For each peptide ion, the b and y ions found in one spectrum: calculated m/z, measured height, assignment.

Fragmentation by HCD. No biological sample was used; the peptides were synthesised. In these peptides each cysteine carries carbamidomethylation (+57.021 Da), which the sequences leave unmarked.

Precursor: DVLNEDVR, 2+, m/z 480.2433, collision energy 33
m_z:175.119, height:3147, id:y1; m_z:215.103, height:4160, id:b2; m_z:274.187, height:9594, id:y2; m_z:328.187, height:237, id:b3; m_z:389.214, height:1052, id:y3
m_z:518.257, height:1815, id:y4; m_z:571.272, height:159, id:b5; m_z:632.300, height:7226, id:y5; m_z:745.384, height:9999, id:y6

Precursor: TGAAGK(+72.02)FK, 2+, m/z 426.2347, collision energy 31
m_z:147.113, height:1116, id:y1; m_z:159.076, height:9999, id:b2; m_z:230.114, height:4641, id:b3; m_z:294.181, height:2353, id:y2; m_z:301.151, height:699, id:b4
m_z:311.682, height:669, id:y5 2+; m_z:347.200, height:394, id:y6 2+; m_z:375.711, height:995, id:y7 2+; m_z:494.297, height:654, id:y3; m_z:551.319, height:6933, id:y4
m_z:558.288, height:92, id:b6; m_z:622.356, height:8817, id:y5; m_z:693.393, height:5947, id:y6; m_z:705.357, height:12, id:b7; m_z:750.414, height:5019, id:y7

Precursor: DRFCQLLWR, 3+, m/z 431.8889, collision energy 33
m_z:175.119, height:9110, id:y1; m_z:237.645, height:306, id:y3 2+; m_z:272.135, height:3086, id:b2; m_z:294.187, height:1063, id:y4 2+; m_z:361.198, height:6752, id:y2
m_z:419.204, height:2776, id:b3; m_z:474.282, height:9999, id:y3; m_z:579.234, height:3520, id:b4; m_z:587.366, height:3901, id:y4; m_z:707.293, height:4467, id:b5
m_z:715.425, height:520, id:y5; m_z:820.377, height:780, id:b6

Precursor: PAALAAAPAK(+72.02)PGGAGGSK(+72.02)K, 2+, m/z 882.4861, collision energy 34
m_z:147.113, height:604, id:y1; m_z:169.097, height:2381, id:b2; m_z:240.134, height:6664, id:b3; m_z:347.229, height:337, id:y2; m_z:353.218, height:2756, id:b4
m_z:424.255, height:2798, id:b5; m_z:491.282, height:387, id:y4; m_z:495.293, height:3105, id:b6; m_z:548.304, height:850, id:y5; m_z:566.330, height:1122, id:b7
m_z:619.341, height:340, id:y6; m_z:676.362, height:643, id:y7; m_z:830.437, height:9999, id:y9; m_z:1030.553, height:1241, id:y10; m_z:1101.590, height:431, id:y11
m_z:1198.643, height:7040, id:y12; m_z:1269.680, height:1774, id:y13; m_z:1340.717, height:1324, id:y14; m_z:1411.754, height:1166, id:y15

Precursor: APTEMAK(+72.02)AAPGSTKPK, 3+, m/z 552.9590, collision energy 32
m_z:147.113, height:818, id:y1; m_z:169.097, height:3432, id:b2; m_z:244.166, height:1086, id:y2; m_z:270.145, height:1850, id:b3; m_z:357.711, height:7353, id:y7 2+
m_z:372.261, height:400, id:y3; m_z:393.229, height:561, id:y8 2+; m_z:399.187, height:425, id:b4; m_z:401.194, height:3923, id:b7 2+; m_z:428.748, height:348, id:y9 2+
m_z:436.713, height:765, id:b8 2+; m_z:472.231, height:1061, id:b9 2+; m_z:473.308, height:52, id:y4; m_z:520.758, height:52, id:b10 2+; m_z:530.228, height:878, id:b5
m_z:560.340, height:543, id:y5; m_z:564.325, height:701, id:y11 2+; m_z:601.265, height:1045, id:b6; m_z:617.362, height:2868, id:y6; m_z:694.366, height:327, id:y13 2+
m_z:714.414, height:9999, id:y7; m_z:744.890, height:765, id:y14 2+; m_z:785.452, height:1288, id:y8; m_z:801.381, height:2170, id:b7; m_z:856.489, height:628, id:y9
m_z:872.418, height:1286, id:b8

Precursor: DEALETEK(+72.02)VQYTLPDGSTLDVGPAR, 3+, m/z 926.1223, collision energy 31
m_z:175.119, height:1649, id:y1; m_z:245.077, height:2761, id:b2; m_z:250.153, height:68, id:y5 2+; m_z:316.114, height:4914, id:b3; m_z:343.209, height:443, id:y3
m_z:364.208, height:59, id:y7 2+; m_z:400.230, height:2212, id:y4; m_z:414.732, height:34, id:y8 2+; m_z:429.198, height:2168, id:b4; m_z:494.727, height:204, id:b8 2+
m_z:499.299, height:2934, id:y5; m_z:558.241, height:1077, id:b5; m_z:592.799, height:2715, id:y12 2+; m_z:614.326, height:1850, id:y6; m_z:649.341, height:797, id:y13 2+
m_z:659.288, height:561, id:b6; m_z:689.822, height:43, id:b11 2+; m_z:699.865, height:141, id:y14 2+; m_z:727.410, height:751, id:y7; m_z:740.346, height:17, id:b12 2+
m_z:781.396, height:25, id:y15 2+; m_z:788.331, height:1288, id:b7; m_z:828.457, height:976, id:y8; m_z:894.960, height:2027, id:y17 2+; m_z:915.489, height:954, id:y9
m_z:972.511, height:2546, id:y10; m_z:988.447, height:1238, id:b8; m_z:1025.479, height:63, id:b18 2+; m_z:1087.515, height:2047, id:b9; m_z:1087.538, height:2047, id:y11
m_z:1174.584, height:233, id:y21 2+; m_z:1184.591, height:9999, id:y12; m_z:1189.068, height:78, id:b21 2+; m_z:1215.574, height:616, id:b10; m_z:1217.579, height:85, id:b22 2+
m_z:1266.645, height:117, id:y23 2+; m_z:1297.675, height:638, id:y13; m_z:1378.637, height:260, id:b11; m_z:1398.722, height:190, id:y14; m_z:1479.685, height:22, id:b12
m_z:1561.786, height:158, id:y15; m_z:1689.822, height:84, id:b14; m_z:1689.844, height:84, id:y16; m_z:1861.870, height:19, id:b16

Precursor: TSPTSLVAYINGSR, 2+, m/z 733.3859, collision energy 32
m_z:175.119, height:5253, id:y1; m_z:189.087, height:1033, id:b2; m_z:262.151, height:4077, id:y2; m_z:286.140, height:635, id:b3; m_z:387.187, height:7250, id:b4
m_z:433.215, height:247, id:y4; m_z:474.219, height:9999, id:b5; m_z:540.296, height:138, id:y10 2+; m_z:546.299, height:490, id:y5; m_z:587.304, height:2702, id:b6
m_z:686.372, height:2405, id:b7; m_z:1291.653, height:130, id:b13

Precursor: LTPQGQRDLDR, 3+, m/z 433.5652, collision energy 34
m_z:175.119, height:5058, id:y1; m_z:215.139, height:1258, id:b2; m_z:290.146, height:340, id:y2; m_z:337.683, height:81, id:y5 2+; m_z:401.712, height:78, id:y6 2+
m_z:403.230, height:1926, id:y3; m_z:430.223, height:2993, id:y7 2+; m_z:440.250, height:96, id:b4; m_z:494.252, height:4360, id:y8 2+; m_z:518.257, height:651, id:y4
m_z:542.778, height:9999, id:y9 2+; m_z:562.788, height:58, id:b10 2+; m_z:593.302, height:747, id:y10 2+

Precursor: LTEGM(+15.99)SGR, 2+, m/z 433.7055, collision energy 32
m_z:175.119, height:507, id:y1; m_z:215.139, height:4462, id:b2; m_z:232.140, height:479, id:y2; m_z:319.172, height:1334, id:y3; m_z:326.640, height:163, id:y6 2+
m_z:377.163, height:1595, id:y7 2+; m_z:401.203, height:49, id:b4; m_z:466.208, height:554, id:y4; m_z:523.229, height:6991, id:y5; m_z:635.271, height:111, id:b6
m_z:652.272, height:9999, id:y6; m_z:753.320, height:5717, id:y7

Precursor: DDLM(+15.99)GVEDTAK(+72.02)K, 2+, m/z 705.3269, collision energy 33
m_z:147.113, height:9999, id:y1; m_z:231.061, height:2004, id:b2; m_z:344.145, height:3877, id:b3; m_z:347.229, height:2314, id:y2; m_z:634.341, height:2240, id:y5
m_z:763.383, height:5268, id:y6; m_z:919.473, height:5126, id:y8

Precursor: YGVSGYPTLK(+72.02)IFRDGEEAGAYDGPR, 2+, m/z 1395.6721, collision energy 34
m_z:175.119, height:1279, id:y1; m_z:221.092, height:163, id:b2; m_z:272.172, height:296, id:y2; m_z:329.193, height:9999, id:y3; m_z:444.220, height:306, id:y4
m_z:464.214, height:164, id:b5; m_z:806.379, height:767, id:y8; m_z:935.422, height:371, id:y9; m_z:1121.486, height:1544, id:y11; m_z:1669.858, height:601, id:b14
m_z:1984.965, height:221, id:b17

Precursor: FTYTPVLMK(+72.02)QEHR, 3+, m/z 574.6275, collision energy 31
m_z:156.593, height:166, id:y2 2+; m_z:175.119, height:5346, id:y1; m_z:249.123, height:2993, id:b2; m_z:285.143, height:393, id:y4 2+; m_z:312.178, height:1932, id:y2
m_z:385.201, height:830, id:y5 2+; m_z:412.187, height:208, id:b3; m_z:441.220, height:1356, id:y3; m_z:450.721, height:260, id:y6 2+; m_z:507.263, height:1691, id:y7 2+
m_z:513.234, height:248, id:b4; m_z:556.798, height:895, id:y8 2+; m_z:569.279, height:2036, id:y4; m_z:605.324, height:9999, id:y9 2+; m_z:610.287, height:89, id:b5
m_z:655.848, height:1081, id:y10 2+; m_z:737.380, height:1417, id:y11 2+; m_z:769.395, height:2600, id:y5; m_z:787.903, height:144, id:y12 2+; m_z:822.440, height:318, id:b7
m_z:900.436, height:3398, id:y6; m_z:1013.520, height:3134, id:y7; m_z:1112.588, height:604, id:y8; m_z:1209.641, height:1809, id:y9; m_z:1310.688, height:107, id:y10

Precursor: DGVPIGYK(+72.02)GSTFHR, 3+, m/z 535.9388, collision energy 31
m_z:156.593, height:107, id:y2 2+; m_z:173.056, height:2463, id:b2; m_z:175.119, height:8529, id:y1; m_z:230.127, height:339, id:y3 2+; m_z:272.124, height:2046, id:b3
m_z:312.178, height:1803, id:y2; m_z:324.167, height:765, id:y5 2+; m_z:352.677, height:26, id:y6 2+; m_z:369.177, height:88, id:b4; m_z:452.735, height:743, id:y7 2+
m_z:459.246, height:1869, id:y3; m_z:482.261, height:43, id:b5; m_z:534.267, height:976, id:y8 2+; m_z:560.294, height:915, id:y4; m_z:562.778, height:2407, id:y9 2+
m_z:619.320, height:1494, id:y10 2+; m_z:647.326, height:525, id:y5; m_z:667.846, height:9999, id:y11 2+; m_z:704.347, height:5717, id:y6; m_z:717.380, height:195, id:y12 2+
m_z:904.464, height:2118, id:y7; m_z:959.483, height:767, id:b9; m_z:1067.527, height:550, id:y8; m_z:1124.548, height:4235, id:y9; m_z:1237.632, height:491, id:y10